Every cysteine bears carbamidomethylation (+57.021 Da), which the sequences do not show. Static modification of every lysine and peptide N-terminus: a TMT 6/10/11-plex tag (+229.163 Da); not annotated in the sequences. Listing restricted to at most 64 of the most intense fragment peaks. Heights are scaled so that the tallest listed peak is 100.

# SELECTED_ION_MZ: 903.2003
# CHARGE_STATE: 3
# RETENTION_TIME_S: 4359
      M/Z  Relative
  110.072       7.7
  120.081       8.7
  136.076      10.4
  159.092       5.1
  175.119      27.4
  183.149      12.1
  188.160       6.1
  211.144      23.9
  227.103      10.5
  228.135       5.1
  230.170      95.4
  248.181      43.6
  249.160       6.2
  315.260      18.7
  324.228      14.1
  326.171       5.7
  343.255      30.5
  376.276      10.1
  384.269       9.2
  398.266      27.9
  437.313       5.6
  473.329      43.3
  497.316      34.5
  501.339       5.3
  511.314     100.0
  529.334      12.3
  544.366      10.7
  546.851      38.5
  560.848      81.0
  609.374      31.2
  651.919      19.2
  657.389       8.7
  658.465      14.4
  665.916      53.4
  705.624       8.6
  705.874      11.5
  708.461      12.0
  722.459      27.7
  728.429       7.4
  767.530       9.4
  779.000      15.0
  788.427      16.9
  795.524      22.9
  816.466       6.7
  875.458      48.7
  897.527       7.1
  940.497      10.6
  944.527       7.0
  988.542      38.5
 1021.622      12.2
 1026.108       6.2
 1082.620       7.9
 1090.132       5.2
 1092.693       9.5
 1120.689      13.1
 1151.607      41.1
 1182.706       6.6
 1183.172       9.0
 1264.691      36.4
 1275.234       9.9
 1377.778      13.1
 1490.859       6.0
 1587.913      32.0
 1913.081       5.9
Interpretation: AKHPEVPLILYISGSAGVLER
Assignment confidence: 99%
Elemental formula: C119[13C]8H209N29[15N]2O33
Theoretical neutral mass: 2706.5838 Da
Intensity explained: 68%
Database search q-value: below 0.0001
From protein: Uroporphyrinogen decarboxylase (hemE, P16891)
Position in protein: 237-257
Measured neutral mass: 2706.579 Da
Stretches of unproven order: A1-K2, P4-E5, G14-E20
Annotation: 511.314 = b5^2 | 230.170 = cleaved tag | 560.848 = b6^2 | 665.916 = b8^2 | 875.458 = y9 | 1151.607 = y11 | 988.542 = y10 | 1264.691 = y12 | 1587.913 = y15 | 609.374 = b7^2 | 398.266 = b3^2 | 722.459 = b9^2 | 175.119 = y1 | 211.144 = internal PL | 795.524 = b3 | 788.427 = y8 | 779.000 = b10^2 | 658.465 = b2 | 324.228 = internal PLI | 1377.778 = y13 | 1120.689 = b6 | 1021.622 = b5 | 183.149 = internal PL-CO | 227.103 = internal PE | 136.076 = Y immonium | 1092.693 = a6 | 767.530 = a3 | 110.072 = H immonium | 897.527 = precursor-NH3^3 | 1490.859 = y14 | 1913.081 = y18 | 326.171 = internal PEV | 437.313 = internal PLIL | 228.135 = internal AGV

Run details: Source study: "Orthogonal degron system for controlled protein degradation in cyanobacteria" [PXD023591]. The biological material was derived from Synechococcus elongatus PCC 7942 = FACHB-805. Sample details: strain: PCC 7942; method: TMT labelling, nanoLC-MS/MS Q Exactive HF-X, HCD DDA; mixed conditions: uninduced, 2 h induced, 4 h induced degron system (3 replicates each). Protease for the digest: trypsin.